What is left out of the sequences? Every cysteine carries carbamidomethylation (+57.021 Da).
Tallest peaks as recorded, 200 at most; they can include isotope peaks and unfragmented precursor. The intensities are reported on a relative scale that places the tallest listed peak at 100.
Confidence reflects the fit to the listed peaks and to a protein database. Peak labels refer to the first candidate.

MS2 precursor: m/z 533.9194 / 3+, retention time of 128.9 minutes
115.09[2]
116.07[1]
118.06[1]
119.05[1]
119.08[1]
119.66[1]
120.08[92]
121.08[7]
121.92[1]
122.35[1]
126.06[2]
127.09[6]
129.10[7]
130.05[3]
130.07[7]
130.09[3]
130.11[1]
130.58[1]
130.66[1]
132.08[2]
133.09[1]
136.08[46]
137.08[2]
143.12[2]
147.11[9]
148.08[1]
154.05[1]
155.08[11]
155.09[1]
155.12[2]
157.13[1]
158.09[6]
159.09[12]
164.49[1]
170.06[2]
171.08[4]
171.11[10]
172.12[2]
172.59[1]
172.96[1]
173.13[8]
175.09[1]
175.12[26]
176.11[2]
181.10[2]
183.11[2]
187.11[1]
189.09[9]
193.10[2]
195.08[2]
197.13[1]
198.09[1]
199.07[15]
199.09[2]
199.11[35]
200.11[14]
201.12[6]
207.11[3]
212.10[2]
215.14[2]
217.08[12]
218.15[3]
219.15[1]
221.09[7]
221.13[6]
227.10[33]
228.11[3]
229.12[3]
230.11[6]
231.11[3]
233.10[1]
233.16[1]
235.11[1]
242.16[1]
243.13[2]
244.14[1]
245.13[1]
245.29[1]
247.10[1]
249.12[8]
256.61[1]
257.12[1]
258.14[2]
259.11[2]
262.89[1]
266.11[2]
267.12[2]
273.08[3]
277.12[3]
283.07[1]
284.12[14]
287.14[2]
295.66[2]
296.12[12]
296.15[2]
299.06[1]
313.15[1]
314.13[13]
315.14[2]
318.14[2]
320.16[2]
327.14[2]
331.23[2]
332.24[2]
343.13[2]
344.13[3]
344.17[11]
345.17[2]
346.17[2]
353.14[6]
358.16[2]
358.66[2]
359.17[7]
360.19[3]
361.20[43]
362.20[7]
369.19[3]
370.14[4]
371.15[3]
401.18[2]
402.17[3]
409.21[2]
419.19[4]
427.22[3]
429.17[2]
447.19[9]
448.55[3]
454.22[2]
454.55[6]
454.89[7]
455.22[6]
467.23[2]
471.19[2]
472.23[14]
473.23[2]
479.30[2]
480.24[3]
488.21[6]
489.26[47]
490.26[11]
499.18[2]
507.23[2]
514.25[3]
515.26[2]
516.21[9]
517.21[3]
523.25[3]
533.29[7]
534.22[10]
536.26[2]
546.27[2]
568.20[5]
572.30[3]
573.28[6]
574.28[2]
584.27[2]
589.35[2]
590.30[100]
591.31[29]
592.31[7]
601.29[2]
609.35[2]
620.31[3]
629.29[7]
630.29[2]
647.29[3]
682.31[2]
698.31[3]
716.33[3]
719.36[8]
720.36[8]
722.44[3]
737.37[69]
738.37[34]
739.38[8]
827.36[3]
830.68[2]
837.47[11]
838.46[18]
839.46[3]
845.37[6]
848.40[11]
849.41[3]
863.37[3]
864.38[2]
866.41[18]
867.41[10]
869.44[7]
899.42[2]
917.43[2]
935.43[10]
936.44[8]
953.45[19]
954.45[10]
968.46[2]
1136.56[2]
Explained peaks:
y1: 175.12
y2: 361.20
y3: 489.26
y3^2: 245.13
y4: 590.30
y4^2: 295.66
y5: 737.37
y5^2: 369.19
y6: 866.41
y7: 953.45
b2: 221.09
b3: 318.14
b4: 447.19
b6: 647.29
b8: 863.37
y1-NH3: 158.09
y2-NH3: 344.17
y2-NH3^2: 172.59
y3-NH3: 472.23
y4-H2O: 572.30
y4-NH3: 573.28
y4-NH3^2: 287.14
y5-H2O: 719.36
y5-H2O^2: 360.19
y6-H2O: 848.40
y7-H2O: 935.43
b4-H2O: 429.17
b5-H2O: 516.21
b6-H2O: 629.29
b7-H2O: 716.33
b8-H2O: 845.37
a2: 193.10
a4: 419.19
int. GP-CO: 127.09
int. GP: 155.08
int. SL-CO: 173.13
int. SL-H2O: 183.11
int. ES-CO: 189.09
int. ES-H2O: 199.07
int. PE-CO: 199.11
int. SL: 201.12
int. TQ-H2O: 212.10
int. ES: 217.08
int. FT-CO: 221.13
int. PE: 227.10
int. TQ: 230.11
int. FT-H2O: 231.11
int. FT: 249.12
int. EF-H2O: 259.11
int. GPE-H2O: 266.11
int. EF: 277.12
int. GPE: 284.12
int. PES-H2O: 296.12
int. PES: 314.13
int. GPES: 371.15
int. PESL: 427.22
int. PESLS: 514.25
F immonium: 120.08
Y immonium: 136.08
W immonium: 159.09
F immonium iso1: 121.08
Y immonium iso1: 137.08
int. PE iso1: 228.11
int. PES iso1: 315.14
y2-NH3 iso1: 345.17
y2 iso1: 362.20
y3-NH3 iso1: 473.23
y3 iso1: 490.26
int. PESLS iso1: 515.26
y4-NH3 iso1: 574.28
y4 iso1: 591.31
y4 iso2: 592.31
b6-H2O iso1: 630.29
y5 iso1: 738.37
y5 iso2: 739.38
y6-H2O iso1: 849.41
b8 iso1: 864.38
y6 iso1: 867.41
y7 iso1: 954.45
Shortlist:
#1 YGPESLSEFTQWR - high
Modifications: none | Mass error: -0.1 ppm | Bonds covered: 10 of 12 | From protein: Leucine-rich repeat and WD repeat-containing protein 1 (LRWD1, Q9UFC0) | Location: 179-191 | Organism: Homo sapiens | Precursor neutral mass: 1598.736 Da | Order not shown by the fragments: Y1-G2, S5-L6

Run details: The specimen is from Homo sapiens. Sample conditions: strain: K562; treatment: none (nuclear proteome); extract: nuclear extract, FASP digest; method: label-free, SAX fractionation; fraction: SAX pH 3. The protease here was trypsin. The data were collected using HCD fragmentation.